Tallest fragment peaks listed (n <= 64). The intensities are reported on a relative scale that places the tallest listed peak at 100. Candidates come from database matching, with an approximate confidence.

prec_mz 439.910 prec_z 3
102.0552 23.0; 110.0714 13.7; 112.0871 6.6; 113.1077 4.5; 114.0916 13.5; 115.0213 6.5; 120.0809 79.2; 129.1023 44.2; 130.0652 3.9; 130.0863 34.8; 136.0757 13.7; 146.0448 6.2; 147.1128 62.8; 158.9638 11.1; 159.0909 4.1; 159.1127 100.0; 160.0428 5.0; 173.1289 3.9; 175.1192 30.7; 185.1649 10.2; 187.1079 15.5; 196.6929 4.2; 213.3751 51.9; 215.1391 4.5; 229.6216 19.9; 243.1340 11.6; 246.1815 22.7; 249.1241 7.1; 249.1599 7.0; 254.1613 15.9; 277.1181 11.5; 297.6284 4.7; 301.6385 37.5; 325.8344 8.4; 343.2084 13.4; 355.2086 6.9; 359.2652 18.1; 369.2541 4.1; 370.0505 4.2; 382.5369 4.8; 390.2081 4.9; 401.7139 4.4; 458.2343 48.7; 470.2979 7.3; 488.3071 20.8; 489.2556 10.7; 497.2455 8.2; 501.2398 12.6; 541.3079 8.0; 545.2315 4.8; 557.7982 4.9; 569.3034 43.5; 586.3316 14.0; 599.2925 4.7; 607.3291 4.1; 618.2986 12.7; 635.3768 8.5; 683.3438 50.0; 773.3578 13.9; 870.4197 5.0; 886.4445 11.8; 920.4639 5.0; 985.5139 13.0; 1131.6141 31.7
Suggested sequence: SVRPENFELVK (prob. 0.99)
Formula: C59H96N16O18; Calculated mass: 1316.7089 Da; Bond coverage: 8 of 10
Fragment matches: immonium E (102.06), immonium R-NH3 (112.09), immonium F (120.08), y1-H2O (129.10), y1-NH3 (130.09), y1 (147.11), a2 (159.11), b2 (187.11), int. EL-CO (215.14), int. EL (243.13), y2 (246.18), int. FE-CO (249.12), int. RP (254.16), int. FE (277.12), b3 (343.21), y3 (359.27), y4-H2O (470.30), y4 (488.31), int. RPEN (497.25), a5 (541.31), y9-NH3++ (557.80), b5 (569.30), y10-NH3++ (607.33), y5 (635.38), b6 (683.34), y9 (1131.61)

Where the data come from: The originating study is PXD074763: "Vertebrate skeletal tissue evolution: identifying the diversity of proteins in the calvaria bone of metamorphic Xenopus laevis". Origin (species): Xenopus laevis. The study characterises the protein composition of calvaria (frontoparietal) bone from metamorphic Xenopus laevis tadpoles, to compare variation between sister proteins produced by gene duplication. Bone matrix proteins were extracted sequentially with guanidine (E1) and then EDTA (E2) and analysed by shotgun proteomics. Conditions of this sample: material: calvaria bone (frontoparietal); time: stage NF60 (metamorphic tadpole). Digestion of the proteins employed trypsin. For these measurements the instrument was Q Exactive HF-X. The software merged each recognised isotope cluster into one peak at charge 1.